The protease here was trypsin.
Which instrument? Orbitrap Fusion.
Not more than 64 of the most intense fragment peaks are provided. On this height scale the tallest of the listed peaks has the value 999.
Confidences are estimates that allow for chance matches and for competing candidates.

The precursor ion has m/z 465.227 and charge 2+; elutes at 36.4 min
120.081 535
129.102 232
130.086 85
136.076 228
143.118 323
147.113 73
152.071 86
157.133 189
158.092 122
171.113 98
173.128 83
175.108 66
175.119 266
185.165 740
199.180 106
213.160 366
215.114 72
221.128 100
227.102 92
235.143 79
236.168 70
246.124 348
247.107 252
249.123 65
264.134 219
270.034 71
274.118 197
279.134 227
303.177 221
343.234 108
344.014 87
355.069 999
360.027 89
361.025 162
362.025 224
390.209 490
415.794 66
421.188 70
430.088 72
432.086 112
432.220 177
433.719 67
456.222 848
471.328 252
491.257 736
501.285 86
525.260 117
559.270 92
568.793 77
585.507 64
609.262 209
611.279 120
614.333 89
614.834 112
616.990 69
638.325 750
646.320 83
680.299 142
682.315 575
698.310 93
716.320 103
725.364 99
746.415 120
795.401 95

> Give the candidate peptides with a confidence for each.
QYFTGTGR
ID confidence: near certain, 99%
Close rivals: none found

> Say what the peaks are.
120.081 -> imm. F, 136.076 -> imm. Y, 158.092 -> y1-17, 175.119 -> y1, 215.114 -> y2-17, 264.134 -> a2, 274.118 -> b2-18, 390.209 -> y4, 421.188 -> b3-18, 456.222 -> precursor-18^2, 491.257 -> y5, 638.325 -> y6, 680.299 -> b6-18, 698.310 -> b6